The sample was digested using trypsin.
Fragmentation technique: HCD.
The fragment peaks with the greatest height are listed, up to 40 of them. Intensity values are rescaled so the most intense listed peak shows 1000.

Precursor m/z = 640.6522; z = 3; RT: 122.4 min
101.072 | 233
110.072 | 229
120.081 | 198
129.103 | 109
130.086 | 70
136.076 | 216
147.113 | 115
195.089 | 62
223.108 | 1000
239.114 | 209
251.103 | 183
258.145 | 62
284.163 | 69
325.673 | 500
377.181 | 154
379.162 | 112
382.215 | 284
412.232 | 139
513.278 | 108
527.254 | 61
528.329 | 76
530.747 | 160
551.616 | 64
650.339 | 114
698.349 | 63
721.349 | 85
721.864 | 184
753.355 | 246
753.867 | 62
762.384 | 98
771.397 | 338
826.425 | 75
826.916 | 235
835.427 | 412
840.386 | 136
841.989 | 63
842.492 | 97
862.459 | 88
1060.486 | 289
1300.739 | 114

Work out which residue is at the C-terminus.
That is lysine (K).

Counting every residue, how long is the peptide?
15 residues long.

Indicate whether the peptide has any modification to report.
Negative.

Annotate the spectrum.
147.113: y1
412.232: y3
527.254: y4
753.355: y6
377.181: y6 2+
840.386: y7
721.864: y11 2+
771.397: y12 2+
835.427: y13 2+
251.103: b2
379.162: b3
129.103: y1-H2O
130.086: y1-NH3
258.145: y2-NH3
826.425: y13-H2O 2+
826.916: y13-NH3 2+
223.108: a2
101.072: imm Q
110.072: imm H
120.081: imm F
136.076: imm Y

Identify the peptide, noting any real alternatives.
#1 SYQVIRWFSPEDHQK (99%)